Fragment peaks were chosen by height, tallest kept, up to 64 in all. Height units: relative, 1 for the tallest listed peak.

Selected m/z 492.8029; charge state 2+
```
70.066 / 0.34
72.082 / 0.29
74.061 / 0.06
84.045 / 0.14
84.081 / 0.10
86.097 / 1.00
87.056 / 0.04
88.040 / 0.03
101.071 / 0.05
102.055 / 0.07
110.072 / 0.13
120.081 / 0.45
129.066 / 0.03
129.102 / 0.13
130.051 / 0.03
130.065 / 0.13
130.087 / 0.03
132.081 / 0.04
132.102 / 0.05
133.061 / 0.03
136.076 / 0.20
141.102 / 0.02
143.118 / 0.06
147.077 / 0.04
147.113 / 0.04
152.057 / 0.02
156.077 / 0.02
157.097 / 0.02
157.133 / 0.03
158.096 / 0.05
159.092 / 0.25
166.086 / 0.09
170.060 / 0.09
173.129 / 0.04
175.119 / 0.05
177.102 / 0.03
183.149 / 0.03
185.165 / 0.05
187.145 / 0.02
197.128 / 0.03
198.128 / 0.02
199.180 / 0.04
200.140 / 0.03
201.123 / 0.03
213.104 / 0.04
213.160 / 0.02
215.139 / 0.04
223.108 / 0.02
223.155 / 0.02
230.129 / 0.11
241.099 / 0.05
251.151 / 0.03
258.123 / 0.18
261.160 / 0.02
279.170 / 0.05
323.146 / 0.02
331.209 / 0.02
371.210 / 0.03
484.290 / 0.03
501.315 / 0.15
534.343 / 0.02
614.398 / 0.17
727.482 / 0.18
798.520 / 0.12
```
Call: WAILGLGVR
Confidence: 99%
PTMs: none | Chemical formula: C47H77N13O10 | Precursor error: -0.4 ppm | Share of listed intensity explained: 47% | Bond coverage: 6 of 8 | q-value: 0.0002 | Source protein: Antigen peptide transporter 1 (Tap1, P21958) | Protein positions: 48-56 | Taxon: Mus musculus | Observed mass: 983.591 Da | Residues the ladder does not order: G5-L6, G7-V8
Peak annotations: 86.097 = L/I immonium; 72.082 = V immonium; 159.092 = W immonium; 258.123 = b2; 727.482 = y7; 614.398 = y6; 501.315 = y5; 129.102 = int GV-CO; 798.520 = y8; 230.129 = a2; 175.119 = y1; 484.290 = b4; 371.210 = b3; 157.097 = int GV; 331.209 = y3

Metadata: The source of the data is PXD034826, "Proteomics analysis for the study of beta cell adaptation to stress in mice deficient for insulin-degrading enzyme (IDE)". Species of origin: Mus musculus. Recorded for this sample: strain: NOD; material: pancreatic islets. Proteins were proteolysed with trypsin. Recorded on timsTOF. Peaks come from MaxQuant's processed lists, in which most multiply charged fragments are given as 1+.